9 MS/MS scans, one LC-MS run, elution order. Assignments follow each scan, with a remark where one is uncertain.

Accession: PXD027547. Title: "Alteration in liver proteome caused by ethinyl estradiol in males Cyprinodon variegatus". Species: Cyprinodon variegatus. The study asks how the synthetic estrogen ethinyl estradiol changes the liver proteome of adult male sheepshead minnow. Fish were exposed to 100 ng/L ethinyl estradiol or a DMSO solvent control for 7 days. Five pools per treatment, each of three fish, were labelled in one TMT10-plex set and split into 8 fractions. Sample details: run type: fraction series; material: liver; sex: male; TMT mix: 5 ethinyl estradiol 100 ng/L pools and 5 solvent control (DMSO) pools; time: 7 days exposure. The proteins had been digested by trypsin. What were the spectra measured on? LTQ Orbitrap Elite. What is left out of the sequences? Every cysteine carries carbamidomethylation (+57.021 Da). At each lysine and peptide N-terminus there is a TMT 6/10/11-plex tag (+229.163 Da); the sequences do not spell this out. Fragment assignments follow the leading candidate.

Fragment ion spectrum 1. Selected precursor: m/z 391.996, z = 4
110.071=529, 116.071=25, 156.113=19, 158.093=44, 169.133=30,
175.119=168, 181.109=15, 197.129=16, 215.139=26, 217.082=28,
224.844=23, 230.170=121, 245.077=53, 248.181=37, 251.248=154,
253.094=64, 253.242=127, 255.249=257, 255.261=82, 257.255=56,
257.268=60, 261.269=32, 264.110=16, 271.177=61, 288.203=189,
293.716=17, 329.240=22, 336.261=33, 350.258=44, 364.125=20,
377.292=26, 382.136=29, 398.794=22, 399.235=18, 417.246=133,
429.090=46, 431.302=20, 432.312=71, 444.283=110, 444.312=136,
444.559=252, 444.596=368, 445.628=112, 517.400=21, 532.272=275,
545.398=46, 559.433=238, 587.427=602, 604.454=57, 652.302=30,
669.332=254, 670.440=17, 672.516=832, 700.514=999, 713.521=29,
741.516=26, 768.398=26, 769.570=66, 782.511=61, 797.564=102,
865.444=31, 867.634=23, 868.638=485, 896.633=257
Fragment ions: 700.514 b2, 672.516 a2, 587.427 b1, 110.071 Imm-H, 868.638 a4, 532.272 y4, 896.633 b4, 669.332 y5, 559.433 a1, 288.203 y2, 175.119 y1, 417.246 y3, 230.170 cleaved tag, 797.564 b3, 769.570 a3, 253.094 internal HD, 271.177 y2-NH3, 245.077 internal DE, 158.093 y1-NH3, 865.444 y7, 652.302 y5-NH3, 169.133 internal PV-CO, 382.136 internal HDE, 217.082 internal DE-CO, 768.398 y6, 364.125 internal HDE-H2O, 399.235 y3-H2O, 197.129 internal PV
Rank 1: KIPVHDEIR (prob. 99%)

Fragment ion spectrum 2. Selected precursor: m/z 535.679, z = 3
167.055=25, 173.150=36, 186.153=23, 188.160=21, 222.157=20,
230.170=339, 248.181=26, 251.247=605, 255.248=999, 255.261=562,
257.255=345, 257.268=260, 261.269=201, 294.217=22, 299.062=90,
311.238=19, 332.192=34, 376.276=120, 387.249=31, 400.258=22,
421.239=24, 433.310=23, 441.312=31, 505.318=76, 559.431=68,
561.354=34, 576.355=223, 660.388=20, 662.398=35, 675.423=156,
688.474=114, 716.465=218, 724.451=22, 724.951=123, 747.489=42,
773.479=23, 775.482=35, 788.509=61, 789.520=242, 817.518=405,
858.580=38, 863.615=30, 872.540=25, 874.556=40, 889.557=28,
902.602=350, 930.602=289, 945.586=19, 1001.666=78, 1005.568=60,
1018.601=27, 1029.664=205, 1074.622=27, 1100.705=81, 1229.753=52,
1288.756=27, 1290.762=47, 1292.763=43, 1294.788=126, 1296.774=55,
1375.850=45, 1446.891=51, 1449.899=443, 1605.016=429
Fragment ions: 1605.016 precursor, 817.518 b3, 902.602 a4, 230.170 cleaved tag, 930.602 b4, 789.520 a3, 576.355 y3, 716.465 b2, 1029.664 b5, 675.423 y4, 376.276 y1, 688.474 a2, 1100.705 b6, 505.318 y2, 559.431 a1, 788.509 y5, 1229.753 b7, 889.557 y6, 1018.601 y7, 400.258 b3-H2O²⁺, 294.217 b1²⁺
Rank 1: KETIVAEK (prob. 99%)

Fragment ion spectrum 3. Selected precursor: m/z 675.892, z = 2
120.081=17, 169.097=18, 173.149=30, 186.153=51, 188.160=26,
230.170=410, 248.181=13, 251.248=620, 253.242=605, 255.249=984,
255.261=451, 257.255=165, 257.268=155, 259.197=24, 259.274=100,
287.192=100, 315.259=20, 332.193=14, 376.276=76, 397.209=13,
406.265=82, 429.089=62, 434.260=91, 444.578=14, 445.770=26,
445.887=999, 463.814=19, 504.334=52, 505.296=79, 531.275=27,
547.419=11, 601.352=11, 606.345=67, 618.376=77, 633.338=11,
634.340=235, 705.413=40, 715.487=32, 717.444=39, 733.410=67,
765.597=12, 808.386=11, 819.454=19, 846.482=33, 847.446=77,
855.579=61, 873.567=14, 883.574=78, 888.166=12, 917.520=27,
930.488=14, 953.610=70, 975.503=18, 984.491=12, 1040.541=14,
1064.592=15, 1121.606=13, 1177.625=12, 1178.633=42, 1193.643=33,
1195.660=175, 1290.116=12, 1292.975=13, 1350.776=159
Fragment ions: 230.170 cleaved tag, 634.340 b4, 1350.776 precursor, 287.192 b1, 434.260 b2, 406.265 a2, 505.296 b3, 618.376 y3, 847.446 b6, 376.276 y1, 606.345 a4, 733.410 b5, 504.334 y2, 705.413 a5, 717.444 y4, 846.482 y5, 917.520 y6, 259.197 a1, 819.454 a6, 975.503 b7, 120.081 Imm-F, 1064.592 y7, 601.352 y3-NH3
Rank 1: GFAEVNQK (prob. 99%)

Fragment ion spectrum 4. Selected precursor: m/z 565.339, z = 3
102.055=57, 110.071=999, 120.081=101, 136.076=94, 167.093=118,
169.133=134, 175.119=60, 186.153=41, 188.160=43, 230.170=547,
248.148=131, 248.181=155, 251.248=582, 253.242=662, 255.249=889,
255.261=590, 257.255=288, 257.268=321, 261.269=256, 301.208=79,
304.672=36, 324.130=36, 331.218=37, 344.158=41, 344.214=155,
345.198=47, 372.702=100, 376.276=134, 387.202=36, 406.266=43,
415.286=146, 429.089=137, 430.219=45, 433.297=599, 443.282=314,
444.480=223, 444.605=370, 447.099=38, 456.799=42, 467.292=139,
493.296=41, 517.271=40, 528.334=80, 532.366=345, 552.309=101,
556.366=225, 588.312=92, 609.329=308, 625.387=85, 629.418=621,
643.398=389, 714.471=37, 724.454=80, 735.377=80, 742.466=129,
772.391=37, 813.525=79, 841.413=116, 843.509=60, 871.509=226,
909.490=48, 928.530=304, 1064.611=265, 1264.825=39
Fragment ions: 110.071 Imm-H, 629.418 y4, 433.297 y2, 230.170 cleaved tag, 643.398 b4, 532.366 y3, 443.282 b2, 928.530 b7, 871.509 b6, 556.366 b3, 344.214 b1, 415.286 a2, 376.276 y1, 742.466 b5, 625.387 b4-H2O, 724.454 b5-H2O, 843.509 a6, 102.055 Imm-E, 714.471 a5, 324.130 internal EGH
Rank 1: NVISVEGHPVGK (prob. 99%)

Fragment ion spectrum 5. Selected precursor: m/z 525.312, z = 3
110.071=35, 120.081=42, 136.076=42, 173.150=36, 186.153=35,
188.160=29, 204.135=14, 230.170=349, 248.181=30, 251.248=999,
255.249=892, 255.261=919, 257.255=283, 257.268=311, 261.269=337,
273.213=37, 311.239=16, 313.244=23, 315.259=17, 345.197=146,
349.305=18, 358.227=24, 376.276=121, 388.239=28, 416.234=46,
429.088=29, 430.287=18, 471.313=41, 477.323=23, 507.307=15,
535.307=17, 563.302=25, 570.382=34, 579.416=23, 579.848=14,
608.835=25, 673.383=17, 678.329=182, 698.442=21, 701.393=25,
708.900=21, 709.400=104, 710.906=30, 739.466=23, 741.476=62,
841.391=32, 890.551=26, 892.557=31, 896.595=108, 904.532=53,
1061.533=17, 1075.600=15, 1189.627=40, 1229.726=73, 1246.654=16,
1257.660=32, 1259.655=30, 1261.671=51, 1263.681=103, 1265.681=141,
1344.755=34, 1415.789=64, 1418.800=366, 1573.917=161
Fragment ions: 230.170 cleaved tag, 678.329 b4, 1573.917 precursor, 345.197 b1, 376.276 y1, 896.595 y3, 1229.726 y6, 416.234 b2, 120.081 Imm-F, 136.076 Imm-Y, 841.391 b5, 388.239 a2, 563.302 b3, 535.307 a3, 579.848 y5²⁺
Rank 1: DAFDYKK (prob. 90%)

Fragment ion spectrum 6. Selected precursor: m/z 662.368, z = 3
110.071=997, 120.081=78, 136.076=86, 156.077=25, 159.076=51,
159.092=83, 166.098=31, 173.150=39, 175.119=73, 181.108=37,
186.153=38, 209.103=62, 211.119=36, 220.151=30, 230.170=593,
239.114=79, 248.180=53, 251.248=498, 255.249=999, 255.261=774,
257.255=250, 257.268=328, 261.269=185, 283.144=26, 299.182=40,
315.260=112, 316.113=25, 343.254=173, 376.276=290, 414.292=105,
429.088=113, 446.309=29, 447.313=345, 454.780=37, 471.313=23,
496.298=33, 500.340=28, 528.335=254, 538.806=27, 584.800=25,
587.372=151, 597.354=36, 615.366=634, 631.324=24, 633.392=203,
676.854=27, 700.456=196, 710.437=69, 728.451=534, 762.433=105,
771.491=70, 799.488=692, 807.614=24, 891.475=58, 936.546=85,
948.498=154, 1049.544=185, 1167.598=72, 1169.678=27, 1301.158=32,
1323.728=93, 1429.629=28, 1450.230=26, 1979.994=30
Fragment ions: 110.071 Imm-H, 799.488 b6, 615.366 b4, 230.170 cleaved tag, 728.451 b5, 447.313 y2, 376.276 y1, 528.335 b3, 633.392 y3, 700.456 a5, 1049.544 y7, 343.254 b1, 948.498 y6, 587.372 a4, 315.260 a1, 414.292 b2, 762.433 y4, 936.546 b7, 159.092 Imm-W, 239.114 internal HT, 771.491 a6, 710.437 b5-H2O, 209.103 internal AH, 891.475 y5, 159.076 internal TG, 181.108 internal AH-CO, 597.354 b4-H2O, 211.119 internal HT-CO, 500.340 a3, 676.854 b11²⁺, 538.806 b9-H2O²⁺, 584.800 y8-H2O²⁺, 316.113 internal GEE
Rank 1: LANSLAHTGEEWAK (prob. 99%)

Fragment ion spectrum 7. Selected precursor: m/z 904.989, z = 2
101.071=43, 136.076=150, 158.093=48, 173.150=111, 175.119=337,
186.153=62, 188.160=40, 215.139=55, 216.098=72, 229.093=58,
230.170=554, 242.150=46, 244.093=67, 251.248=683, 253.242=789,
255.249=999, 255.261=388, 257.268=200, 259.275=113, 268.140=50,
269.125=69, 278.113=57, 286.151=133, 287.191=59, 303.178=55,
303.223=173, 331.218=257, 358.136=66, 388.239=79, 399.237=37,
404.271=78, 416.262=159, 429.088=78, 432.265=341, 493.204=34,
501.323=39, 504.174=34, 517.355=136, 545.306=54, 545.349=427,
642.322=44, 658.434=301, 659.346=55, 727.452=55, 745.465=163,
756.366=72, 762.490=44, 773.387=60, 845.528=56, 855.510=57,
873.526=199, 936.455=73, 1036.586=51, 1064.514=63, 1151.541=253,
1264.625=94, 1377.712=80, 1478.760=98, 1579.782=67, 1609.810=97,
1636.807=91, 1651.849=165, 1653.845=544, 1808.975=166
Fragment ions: 230.170 cleaved tag, 545.349 b3, 432.265 b2, 175.119 y1, 658.434 b4, 331.218 b1, 1151.541 y9, 873.526 b6, 303.223 a1, 1808.975 precursor, 745.465 b5, 416.262 y3, 136.076 Imm-Y, 517.355 a3, 286.151 y2-NH3, 1478.760 y12, 1264.625 y10, 1377.712 y11, 404.271 a2, 936.455 y7, 756.366 y6-NH3, 216.098 internal SQ, 244.093 internal NE, 358.136 internal NNE, 1064.514 y8, 773.387 y6, 229.093 internal NN, 855.510 b6-H2O, 278.113 internal YN, 845.528 a6, 659.346 y5, 727.452 b5-H2O, 215.139 internal TL, 303.178 y2, 545.306 y4, 1036.586 b7, 158.093 y1-NH3, 242.150 internal LQ, 642.322 y5-NH3, 101.071 Imm-Q, 399.237 y3-NH3, 493.204 internal SQYN
Rank 1: TTLLSQYNNELQR (prob. 99%)

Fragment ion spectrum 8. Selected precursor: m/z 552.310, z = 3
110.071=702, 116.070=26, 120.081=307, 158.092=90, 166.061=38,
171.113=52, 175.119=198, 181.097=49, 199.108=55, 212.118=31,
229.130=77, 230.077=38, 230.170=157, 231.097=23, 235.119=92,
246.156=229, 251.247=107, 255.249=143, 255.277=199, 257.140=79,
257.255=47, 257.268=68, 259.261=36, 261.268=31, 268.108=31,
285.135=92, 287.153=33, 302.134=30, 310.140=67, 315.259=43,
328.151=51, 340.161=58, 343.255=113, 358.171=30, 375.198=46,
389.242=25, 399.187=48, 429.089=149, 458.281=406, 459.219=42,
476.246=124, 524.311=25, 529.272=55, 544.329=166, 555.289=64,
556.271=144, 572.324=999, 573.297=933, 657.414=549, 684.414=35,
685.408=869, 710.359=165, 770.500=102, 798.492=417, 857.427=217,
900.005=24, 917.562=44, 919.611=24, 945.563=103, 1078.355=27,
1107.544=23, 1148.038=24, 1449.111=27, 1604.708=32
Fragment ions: 572.324 b3, 573.297 y5, 685.408 b4, 110.071 Imm-H, 657.414 a4, 798.492 b5, 458.281 b2, 120.081 Imm-F, 246.156 y2, 857.427 y7, 175.119 y1, 544.329 a3, 710.359 y6, 230.170 cleaved tag, 556.271 y5-NH3, 476.246 y4, 343.255 b1, 945.563 b6, 770.500 a5, 285.135 internal FH, 235.119 internal HP, 158.092 y1-NH3, 257.140 internal FH-CO, 229.130 y2-NH3, 310.140 internal PTE-H2O, 199.108 internal PT, 171.113 internal PT-CO, 328.151 internal PTE, 181.097 internal PT-H2O, 399.187 internal PTEA, 375.198 y3, 917.562 a6, 315.259 a1, 459.219 y4-NH3, 230.077 internal DN, 287.153 y5²⁺, 358.171 y3-NH3, 302.134 internal TEA, 231.097 internal TE
Rank 1: LDNLIFHPTEAR (prob. 99%)

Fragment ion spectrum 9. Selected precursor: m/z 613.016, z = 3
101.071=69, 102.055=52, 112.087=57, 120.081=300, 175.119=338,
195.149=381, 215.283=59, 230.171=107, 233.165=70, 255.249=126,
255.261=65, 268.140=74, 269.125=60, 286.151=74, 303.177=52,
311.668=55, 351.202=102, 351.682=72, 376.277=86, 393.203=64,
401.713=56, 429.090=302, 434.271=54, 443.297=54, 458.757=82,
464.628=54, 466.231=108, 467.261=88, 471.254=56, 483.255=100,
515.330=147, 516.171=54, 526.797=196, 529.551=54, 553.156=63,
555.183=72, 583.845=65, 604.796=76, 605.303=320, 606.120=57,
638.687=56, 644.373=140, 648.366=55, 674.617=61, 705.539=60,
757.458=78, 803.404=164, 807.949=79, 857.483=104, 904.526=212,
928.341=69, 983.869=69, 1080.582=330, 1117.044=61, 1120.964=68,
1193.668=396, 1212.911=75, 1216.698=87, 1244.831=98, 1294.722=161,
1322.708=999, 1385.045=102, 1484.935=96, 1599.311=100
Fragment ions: 1322.708 b9, 1193.668 y10, 175.119 y1, 1080.582 y9, 120.081 Imm-F, 904.526 b6, 1294.722 a9, 515.330 y5, 644.373 b4, 230.171 cleaved tag, 467.261 y8²⁺, 458.757 y8-NH3²⁺, 757.458 b5, 112.087 Imm-R-NH3
Rank 1: VSMPLFDFRGVLAR (prob. 80%)